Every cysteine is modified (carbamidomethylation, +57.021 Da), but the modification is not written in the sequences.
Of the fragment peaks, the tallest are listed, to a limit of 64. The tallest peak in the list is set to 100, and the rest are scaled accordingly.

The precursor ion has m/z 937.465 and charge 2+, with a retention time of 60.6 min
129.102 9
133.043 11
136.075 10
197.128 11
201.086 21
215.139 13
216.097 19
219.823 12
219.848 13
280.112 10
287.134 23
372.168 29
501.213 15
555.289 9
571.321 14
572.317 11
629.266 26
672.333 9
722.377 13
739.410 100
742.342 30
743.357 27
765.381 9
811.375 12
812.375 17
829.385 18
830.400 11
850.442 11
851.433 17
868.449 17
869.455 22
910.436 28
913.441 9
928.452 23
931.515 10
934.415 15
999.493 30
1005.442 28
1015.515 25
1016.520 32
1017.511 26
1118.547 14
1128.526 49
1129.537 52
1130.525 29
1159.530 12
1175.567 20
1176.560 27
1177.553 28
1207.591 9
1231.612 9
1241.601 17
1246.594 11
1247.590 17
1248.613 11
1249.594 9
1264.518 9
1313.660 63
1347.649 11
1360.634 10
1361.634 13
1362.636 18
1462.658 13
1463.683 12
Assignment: VSQAAADLLAYCEAHVR
Posterior probability: 0.90
Elemental formula: C80H128N24O26S; Share of listed intensity explained: 14%; Cleavages seen: 5 of 16; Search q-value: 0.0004; From protein: Guanine nucleotide-binding protein G(I)/G(S)/G(O) subunit gamma-4 (GNG4, P50150); Residues: 34-50; Species: Homo sapiens
Peak labels: 934.415 y7, 1005.442 y8, 1118.547 y9, 1231.612 y10, 869.455 b9, 1463.683 b14, 1246.594 b12-NH3, 928.452 precursor-H2O^2, 133.043 C(cam) immonium, 136.075 Y immonium, 1247.590 b12-NH3 isotope

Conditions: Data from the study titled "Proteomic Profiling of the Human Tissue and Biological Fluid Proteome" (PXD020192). Organism: Homo sapiens. Digestion enzyme: trypsin. Instrument and fragmentation method: Q Exactive HF, HCD.